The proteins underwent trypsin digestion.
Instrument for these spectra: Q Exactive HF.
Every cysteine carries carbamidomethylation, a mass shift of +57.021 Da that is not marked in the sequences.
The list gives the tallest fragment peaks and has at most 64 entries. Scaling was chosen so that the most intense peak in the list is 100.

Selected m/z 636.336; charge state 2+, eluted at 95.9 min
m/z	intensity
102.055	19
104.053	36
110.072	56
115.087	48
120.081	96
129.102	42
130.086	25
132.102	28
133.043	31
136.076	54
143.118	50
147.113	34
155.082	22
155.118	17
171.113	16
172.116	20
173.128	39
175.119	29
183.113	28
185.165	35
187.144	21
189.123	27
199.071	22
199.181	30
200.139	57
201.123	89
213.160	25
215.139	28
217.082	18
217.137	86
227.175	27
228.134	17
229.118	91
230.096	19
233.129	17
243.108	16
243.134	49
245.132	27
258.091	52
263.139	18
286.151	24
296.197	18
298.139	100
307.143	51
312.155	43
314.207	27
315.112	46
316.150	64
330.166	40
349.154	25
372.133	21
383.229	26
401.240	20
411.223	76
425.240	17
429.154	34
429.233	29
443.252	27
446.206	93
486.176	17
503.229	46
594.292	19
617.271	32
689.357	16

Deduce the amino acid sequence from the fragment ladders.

With m/z 636.336 and charge 2+, the precursor has a neutral mass of 1270.657 Da.

Starting from water plus a proton (19.018), the y series reads from the C-terminus:
y1 132.102: +113.084 = L/I
y2 189.123: +57.021 = G
y3 349.154: +160.031 = C(+57.02)
y4 446.206: +97.052 = P
y5 503.229: +57.023 = G
y ion 617.271: +114.042 = maybe N, or G + G
The gap from the last y ion to the whole peptide (MH+) is 654.39, which corresponds to a stretch that the mass alone does not identify

b ladder from the N-terminus, baseline proton = 1.007:
b2 229.118: +228.111 = maybe D + L/I, or E + V, or M + P; order not shown
b3 316.150: +87.032 = S
b4 429.233: +113.083 = L/I

Across the two ladders, b 429.233 to the complement of y 617.271: 226.17 = maybe L/I + L/I

Combined: [gap 228.111]SL[gap 226.17][gap 114.042]GPCGL. These steps give only the mass of each gap. I and L are not distinguished.

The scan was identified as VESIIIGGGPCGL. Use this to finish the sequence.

VE accounts for the 228.111 gap (calc. 228.111).
II accounts for the 226.17 gap (calc. 226.168).
GG accounts for the 114.042 gap (calc. 114.043).
The whole peptide comes to 1270.659 Da, against 1270.657 measured.

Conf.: 0.99
Fragment assignments: 298.139 = b3-H2O+ | 446.206 = y4+ | 229.118 = b2+ | 201.123 = a2+ | 411.223 = b4-H2O+ | 316.150 = b3+ | 315.112 = internal GPC | 503.229 = y5+ | 312.155 = internal ESI-H2O | 330.166 = internal ESI | 617.271 = y7+ | 133.043 = imm(C(cam)) | 429.233 = b4+ | 132.102 = y1+ | 443.252 = internal ESII | 314.207 = internal SII | 189.123 = y2+ | 349.154 = y3+ | 372.133 = internal GGPC | 401.240 = a4+ | 102.055 = imm(E) | 296.197 = internal SII-H2O | 228.134 = internal IGG | 171.113 = y2-H2O+